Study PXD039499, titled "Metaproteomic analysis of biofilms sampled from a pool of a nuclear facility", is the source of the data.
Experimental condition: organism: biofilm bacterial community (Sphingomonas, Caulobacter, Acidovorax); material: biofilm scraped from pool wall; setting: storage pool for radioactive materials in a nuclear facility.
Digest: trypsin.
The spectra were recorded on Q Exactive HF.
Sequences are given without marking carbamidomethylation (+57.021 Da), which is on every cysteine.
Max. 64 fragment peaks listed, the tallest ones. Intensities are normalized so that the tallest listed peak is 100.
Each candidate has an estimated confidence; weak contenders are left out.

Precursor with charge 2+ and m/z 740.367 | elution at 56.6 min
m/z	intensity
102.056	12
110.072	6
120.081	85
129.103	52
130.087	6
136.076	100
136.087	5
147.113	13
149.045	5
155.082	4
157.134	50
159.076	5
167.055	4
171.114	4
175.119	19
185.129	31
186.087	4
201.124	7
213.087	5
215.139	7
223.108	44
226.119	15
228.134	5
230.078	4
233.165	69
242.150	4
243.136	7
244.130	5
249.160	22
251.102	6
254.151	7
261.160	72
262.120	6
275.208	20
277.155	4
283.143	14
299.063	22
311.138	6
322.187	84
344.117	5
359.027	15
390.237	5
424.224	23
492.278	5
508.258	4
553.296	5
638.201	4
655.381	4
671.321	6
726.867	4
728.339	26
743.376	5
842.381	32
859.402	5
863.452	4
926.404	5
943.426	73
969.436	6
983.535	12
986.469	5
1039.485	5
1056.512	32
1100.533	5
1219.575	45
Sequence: LFYLTNGYADFR
Estimated confidence: 99%
Intensity explained: 62%
Cleavages seen: 9 of 11
Residues the ladder does not order: L1-F2, A9-D10
Explained peaks:
- F immonium, 120.081
- Y immonium, 136.076
- y1, 175.119
- LT internal, 215.139
- a2, 233.165
- YL-CO internal, 249.160
- b2, 261.160
- YL internal, 277.155
- FY-CO internal, 283.143
- FY internal, 311.138
- y2, 322.187
- b3, 424.224
- y4, 508.258
- y5, 671.321
- y6, 728.339
- y7, 842.381
- y8-NH3, 926.404
- y8, 943.426
- y9-NH3, 1039.485
- y9, 1056.512
- y10, 1219.575